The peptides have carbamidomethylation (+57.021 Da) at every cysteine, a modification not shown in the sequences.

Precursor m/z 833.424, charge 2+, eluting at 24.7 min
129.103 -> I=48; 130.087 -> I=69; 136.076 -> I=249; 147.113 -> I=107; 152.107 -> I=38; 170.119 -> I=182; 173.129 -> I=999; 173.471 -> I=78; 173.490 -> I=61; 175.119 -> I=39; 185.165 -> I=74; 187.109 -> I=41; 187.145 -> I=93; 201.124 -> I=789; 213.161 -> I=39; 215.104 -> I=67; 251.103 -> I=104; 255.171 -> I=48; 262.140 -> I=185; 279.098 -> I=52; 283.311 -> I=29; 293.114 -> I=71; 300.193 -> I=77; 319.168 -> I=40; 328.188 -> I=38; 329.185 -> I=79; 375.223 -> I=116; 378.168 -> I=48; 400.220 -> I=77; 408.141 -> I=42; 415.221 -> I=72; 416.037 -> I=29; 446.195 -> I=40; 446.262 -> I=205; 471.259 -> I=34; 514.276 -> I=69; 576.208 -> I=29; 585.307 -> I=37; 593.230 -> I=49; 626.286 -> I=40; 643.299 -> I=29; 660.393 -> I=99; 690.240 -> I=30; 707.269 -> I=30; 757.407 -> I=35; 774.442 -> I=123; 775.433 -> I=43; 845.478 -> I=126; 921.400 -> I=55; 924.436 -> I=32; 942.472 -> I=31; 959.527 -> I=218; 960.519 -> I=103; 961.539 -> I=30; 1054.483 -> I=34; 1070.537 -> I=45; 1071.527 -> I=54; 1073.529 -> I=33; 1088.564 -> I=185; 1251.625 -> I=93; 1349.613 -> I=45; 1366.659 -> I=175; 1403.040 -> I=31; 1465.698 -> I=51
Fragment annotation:
  173.129 a2
  201.124 b2
  136.076 imm. Y
  959.527 y8
  446.262 y4
  262.140 y2
  1088.564 y9
  1366.659 y11
  845.478 y7
  774.442 y6
  375.223 y3
  147.113 y1
  251.103 internal DY-CO
  660.393 y5
  1251.625 y10
  329.185 internal NK[hydroxyisobutyryl]
  300.193 b3
  400.220 internal ANK[hydroxyisobutyryl]
  185.165 internal LV-CO
  415.221 b4
  293.114 internal YE
  130.087 y1-NH3
  215.104 internal VD
  1071.527 y9-NH3
  279.098 internal DY
  378.168 internal VDY
  129.103 y1-H2O
  1070.537 y9-H2O
  1349.613 y11-NH3
  408.141 internal DYE
  187.109 internal VD-CO
  213.161 internal LV
  328.188 internal LVD
  757.407 y6-NH3
  471.259 y8-H2O(2+)
Peptide call: SLVDYENANK[hydroxyisobutyryl]ALDK
Chance of being right: 0.90
Mods: hydroxyisobutyrylation on K10
Theoretical neutral mass: 1664.8257 Da
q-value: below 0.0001
Taxon: Mus musculus
Observed mass: 1664.833 Da

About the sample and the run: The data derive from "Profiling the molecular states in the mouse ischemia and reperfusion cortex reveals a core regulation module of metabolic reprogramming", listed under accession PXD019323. Derived from Mus musculus. The study examines how lactate accumulating during the ischemia stage of ischemic stroke affects brain injury through protein lysine lactylation. Label-free proteome and lactylproteome profiling compared mouse ischemic cortex from sham mice, mice after 6 h ischemia, and mice after 1.5 h ischemia plus 24 h reperfusion, with three replicates per group. Cleaved with trypsin. Measured on Q Exactive Plus (HCD).